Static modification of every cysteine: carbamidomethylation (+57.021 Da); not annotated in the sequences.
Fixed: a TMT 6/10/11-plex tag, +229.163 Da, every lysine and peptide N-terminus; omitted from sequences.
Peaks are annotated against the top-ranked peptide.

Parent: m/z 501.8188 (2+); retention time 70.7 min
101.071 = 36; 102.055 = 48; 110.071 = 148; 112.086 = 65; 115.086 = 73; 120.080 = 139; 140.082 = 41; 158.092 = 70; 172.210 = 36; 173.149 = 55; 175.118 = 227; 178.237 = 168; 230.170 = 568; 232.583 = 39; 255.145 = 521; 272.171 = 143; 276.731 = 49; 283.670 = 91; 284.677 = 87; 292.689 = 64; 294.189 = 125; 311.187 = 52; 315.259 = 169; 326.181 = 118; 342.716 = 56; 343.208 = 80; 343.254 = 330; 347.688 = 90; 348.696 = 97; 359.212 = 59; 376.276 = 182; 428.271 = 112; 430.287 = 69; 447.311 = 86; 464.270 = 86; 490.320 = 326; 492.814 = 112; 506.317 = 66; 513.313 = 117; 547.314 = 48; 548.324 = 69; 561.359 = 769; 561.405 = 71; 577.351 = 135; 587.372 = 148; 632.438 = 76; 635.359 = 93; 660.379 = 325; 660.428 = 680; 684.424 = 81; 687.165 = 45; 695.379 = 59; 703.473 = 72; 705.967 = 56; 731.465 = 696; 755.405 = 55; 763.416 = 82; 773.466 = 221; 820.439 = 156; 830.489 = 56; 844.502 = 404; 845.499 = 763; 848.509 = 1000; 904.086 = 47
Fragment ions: 112.086 [imm R-NH3], 120.080 [imm F], 158.092 [y1-NH3], 175.118 [y1], 230.170 [whole tag], 255.145 [y2-NH3], 272.171 [y2], 315.259 [a1], 326.181 [y3-NH3], 343.208 [y3], 343.254 [b1], 490.320 [b2], 492.814 [precursor-H2O^2], 513.313 [y5], 561.359 [b3], 660.379 [y6], 660.428 [b4], 703.473 [a5], 731.465 [b5]
Putative peptide: LFAVAPR (confidence 95%)
PTMs: only the fixed ones; Molecular formula: C45[13C]4H80N11[15N]O10; Calculated monoisotopic mass: 1001.6225 Da; Mass error: +0.6 ppm; Intensity explained: 49%; Observed mass: 1001.623 Da

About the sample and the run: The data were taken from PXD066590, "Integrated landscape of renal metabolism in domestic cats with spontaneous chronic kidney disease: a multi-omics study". The analysed material came from Felis catus. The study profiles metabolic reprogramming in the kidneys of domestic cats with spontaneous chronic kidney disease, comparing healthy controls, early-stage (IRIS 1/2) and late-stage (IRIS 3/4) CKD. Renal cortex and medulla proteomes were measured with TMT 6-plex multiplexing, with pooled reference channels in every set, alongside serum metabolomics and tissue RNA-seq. Recorded for this sample: material: kidney medulla. The peptides come from proteins digested with trypsin. The data come from Orbitrap Fusion Lumos.